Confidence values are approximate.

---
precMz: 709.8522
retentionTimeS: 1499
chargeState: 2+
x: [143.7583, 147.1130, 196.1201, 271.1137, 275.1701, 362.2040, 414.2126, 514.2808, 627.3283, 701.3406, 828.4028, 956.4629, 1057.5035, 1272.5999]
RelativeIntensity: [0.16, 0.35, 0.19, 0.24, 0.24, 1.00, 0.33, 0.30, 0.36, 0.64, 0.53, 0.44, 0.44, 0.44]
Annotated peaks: 147.1130 y1 +K, 275.1701 y2 +Q, 362.2040 y3 +S, 414.2126 b3 +RQE, 627.3283 b5 +VN, 828.4028 b7 +SN, 956.4629 b8 +Q, 1057.5035 b9 +T, 1272.5999 b11 +SQ, 701.3406 prec-NH3++
Peptide call: RQEVNSNQTSQK 0.99
PTMs: none
Calculated monoisotopic mass: 1417.6910 Da
Precursor mass error: -0.8 ppm
Intensity explained: 84%
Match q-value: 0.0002
Precursor neutral mass: 1417.690 Da
Order not fixed by the main ion series: R1-E3, V4-N5, S6-N7

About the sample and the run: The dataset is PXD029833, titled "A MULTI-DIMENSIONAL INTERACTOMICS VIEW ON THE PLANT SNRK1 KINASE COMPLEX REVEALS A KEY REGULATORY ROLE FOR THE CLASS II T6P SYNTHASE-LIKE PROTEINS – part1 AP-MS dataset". The biological source of the sample is Arabidopsis thaliana. Enzyme: trypsin.